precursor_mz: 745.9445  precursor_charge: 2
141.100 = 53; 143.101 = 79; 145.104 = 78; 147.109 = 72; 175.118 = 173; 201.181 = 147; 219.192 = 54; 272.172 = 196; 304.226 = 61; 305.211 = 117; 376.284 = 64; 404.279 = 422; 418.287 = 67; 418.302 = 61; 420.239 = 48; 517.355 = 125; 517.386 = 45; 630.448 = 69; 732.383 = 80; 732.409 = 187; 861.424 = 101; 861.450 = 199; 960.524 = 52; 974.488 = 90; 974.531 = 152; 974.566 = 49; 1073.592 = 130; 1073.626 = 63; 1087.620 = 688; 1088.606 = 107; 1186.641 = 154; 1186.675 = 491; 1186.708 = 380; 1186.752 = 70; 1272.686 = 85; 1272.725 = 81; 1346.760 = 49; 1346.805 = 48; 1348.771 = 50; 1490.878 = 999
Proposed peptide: [iTRAQ8plex]-VLIEGSINSVR, probability 0.99
Elemental formula: C58[13C]7H115N18[15N]O20; Share of listed intensity explained: 51%; Bond coverage: 5 of 10; Protein: Actin related protein 2/3 complex subunit 4 (TPRG1L, A0ABI7WYR9); Organism: Felis catus; Measured neutral mass: 1489.874 Da
Explained peaks:
m/z 175.118: y1
m/z 732.409: y7
m/z 861.450: y8
m/z 974.531: y9
m/z 1087.620: y10
m/z 404.279: b1
m/z 517.355: b2
m/z 630.448: b3
m/z 376.284: a1
m/z 1490.878: prec
m/z 305.211: tag ion

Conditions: Sampled organism(s): Felis catus. The protease used was trypsin. Instrument of acquisition: TripleTOF 5600.